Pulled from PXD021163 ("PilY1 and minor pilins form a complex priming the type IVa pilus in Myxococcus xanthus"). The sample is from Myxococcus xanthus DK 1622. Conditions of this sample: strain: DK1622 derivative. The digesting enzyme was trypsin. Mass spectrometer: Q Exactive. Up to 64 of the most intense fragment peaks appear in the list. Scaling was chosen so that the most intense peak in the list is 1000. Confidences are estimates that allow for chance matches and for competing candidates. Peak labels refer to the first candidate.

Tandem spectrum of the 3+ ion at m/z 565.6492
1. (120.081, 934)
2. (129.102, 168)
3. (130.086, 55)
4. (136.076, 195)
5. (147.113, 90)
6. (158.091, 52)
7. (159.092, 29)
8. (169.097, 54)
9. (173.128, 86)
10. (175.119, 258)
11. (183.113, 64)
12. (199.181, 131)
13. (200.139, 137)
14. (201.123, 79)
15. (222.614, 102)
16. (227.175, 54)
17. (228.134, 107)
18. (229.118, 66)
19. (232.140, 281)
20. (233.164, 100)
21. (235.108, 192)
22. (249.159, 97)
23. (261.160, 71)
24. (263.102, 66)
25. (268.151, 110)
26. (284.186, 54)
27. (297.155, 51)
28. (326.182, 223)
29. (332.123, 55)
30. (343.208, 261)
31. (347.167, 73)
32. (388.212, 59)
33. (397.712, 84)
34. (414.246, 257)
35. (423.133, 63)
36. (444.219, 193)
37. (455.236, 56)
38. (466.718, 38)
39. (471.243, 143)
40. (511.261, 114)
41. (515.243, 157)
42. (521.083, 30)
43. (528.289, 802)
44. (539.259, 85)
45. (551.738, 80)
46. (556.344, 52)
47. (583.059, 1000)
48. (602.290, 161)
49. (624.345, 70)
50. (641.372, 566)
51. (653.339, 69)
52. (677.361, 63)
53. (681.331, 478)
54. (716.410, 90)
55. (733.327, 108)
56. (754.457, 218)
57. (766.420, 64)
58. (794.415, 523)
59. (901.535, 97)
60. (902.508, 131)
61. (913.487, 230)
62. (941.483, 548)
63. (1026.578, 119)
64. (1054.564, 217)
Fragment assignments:
y(1) +R: 175.119
y(3) +PA: 343.208
y(4) +A: 414.246
y(5) +N: 528.289
y(6) +L: 641.372
y(7) +L: 754.457
b(4): 455.236
b(6) +PE: 681.331
b(7) +L: 794.415
b(7)++: 397.712
b(8) +F: 941.483
b(8)++: 471.243
b(9) +L: 1054.564
y(1)-NH3: 158.091
y(3)-NH3: 326.182
y(5)-NH3: 511.261
y(6)-NH3: 624.345
a(6): 653.339
a(7): 766.420
a(8): 913.487
a(9): 1026.578
internal AP: 169.097
internal LL-CO: 199.181
internal LN-CO: 200.139
internal LL: 227.175
internal LN: 228.134
internal LF-CO: 233.164
internal LF: 261.160
imm. F: 120.081
Call: RPNSPELFLLNAPAR
How sure: 99%
Formula: C76H123N23O21; Monoisotopic mass: 1693.9264 Da; Precursor error: -0.4 ppm; Share of listed intensity explained: 62%; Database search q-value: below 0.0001; Source protein: Uncharacterized protein (MXAN_4641, Q1D3G6); Protein's organism: Myxococcus xanthus; Observed mass: 1693.926 Da